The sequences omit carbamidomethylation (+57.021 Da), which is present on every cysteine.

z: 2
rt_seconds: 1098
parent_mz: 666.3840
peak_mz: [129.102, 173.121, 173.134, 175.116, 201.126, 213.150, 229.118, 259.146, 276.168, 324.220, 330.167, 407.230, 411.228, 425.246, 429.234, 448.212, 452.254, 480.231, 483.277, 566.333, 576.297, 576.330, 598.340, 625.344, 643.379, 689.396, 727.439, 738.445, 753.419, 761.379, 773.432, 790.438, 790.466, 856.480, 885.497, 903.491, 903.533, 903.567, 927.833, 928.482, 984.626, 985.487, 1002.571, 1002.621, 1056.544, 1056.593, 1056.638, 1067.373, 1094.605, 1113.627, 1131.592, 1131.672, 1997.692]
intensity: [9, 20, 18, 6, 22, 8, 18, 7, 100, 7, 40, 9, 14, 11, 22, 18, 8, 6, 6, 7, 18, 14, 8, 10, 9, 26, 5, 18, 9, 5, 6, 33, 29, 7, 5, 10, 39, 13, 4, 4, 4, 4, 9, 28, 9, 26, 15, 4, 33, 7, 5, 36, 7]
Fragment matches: 175.116 (y(1)), 201.126 (b(2)), 229.118 (int EV), 276.168 (y(2)), 330.167 (b(3)), 411.228 (b(4)-H2O), 429.234 (b(4)), 448.212 (y(4)), 566.333 (y(10) 2+), 625.344 (b(6)-H2O), 689.396 (y(6)), 738.445 (b(7)-H2O), 790.438 (y(7)), 903.533 (y(8)), 1056.593 (b(10)), 1113.627 (y(10)-H2O)
Suggested sequence: SIEVLTLKGDTR
Confidence: 0.99
Mods: none
Elemental formula: C57H102N16O20
Mass error: +5.9 ppm
Backbone bonds with an ion: 8 of 11
Neutral mass: 1330.753 Da
Order not fixed by the main ion series: S1-I2, L7-K8, G9-D10

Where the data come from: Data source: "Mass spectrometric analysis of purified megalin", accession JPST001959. The sample was prepared from Rattus rattus. Experimental condition: extract: purified megalin with co-purified proteins. Protease used: trypsin. MS instrument: TripleTOF 5600.